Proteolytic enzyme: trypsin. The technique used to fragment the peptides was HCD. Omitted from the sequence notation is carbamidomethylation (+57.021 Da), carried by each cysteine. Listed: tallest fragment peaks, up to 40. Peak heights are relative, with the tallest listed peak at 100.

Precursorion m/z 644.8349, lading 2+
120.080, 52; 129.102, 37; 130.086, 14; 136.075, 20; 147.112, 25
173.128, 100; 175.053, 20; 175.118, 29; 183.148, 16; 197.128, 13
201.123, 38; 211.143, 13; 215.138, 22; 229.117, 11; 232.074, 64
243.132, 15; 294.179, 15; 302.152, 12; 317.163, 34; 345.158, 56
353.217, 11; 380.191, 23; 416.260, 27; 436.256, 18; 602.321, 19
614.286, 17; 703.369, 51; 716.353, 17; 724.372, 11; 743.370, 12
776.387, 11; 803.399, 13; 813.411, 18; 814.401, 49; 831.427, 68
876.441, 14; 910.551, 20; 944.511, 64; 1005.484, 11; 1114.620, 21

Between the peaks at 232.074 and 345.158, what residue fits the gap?
The interval measures 113.084 and matches leucine or isoleucine (L/I), residue mass 113.084.

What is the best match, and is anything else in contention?
[Carbamyl]-MGLIQTADQLR
Confidence: 0.99
Runners-up: -

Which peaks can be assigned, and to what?
175.053 b1, 175.118 y1, 232.074 b2, 317.163 a3, 345.158 b3, 416.260 y3, 602.321 y5, 703.369 y6, 813.411 y7-H2O, 814.401 y7-NH3, 831.427 y7, 944.511 y8, 1114.620 y10

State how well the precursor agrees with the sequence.
Compared with the calculated m/z (644.8375), the error amounts to -4.1 ppm.

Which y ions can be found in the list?
y1, y3, y5, y6, y7, y8 and y10.

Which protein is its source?
Tyrosine-protein phosphatase non-receptor type 1 (PTPN1, P18031), residues 258 to 268.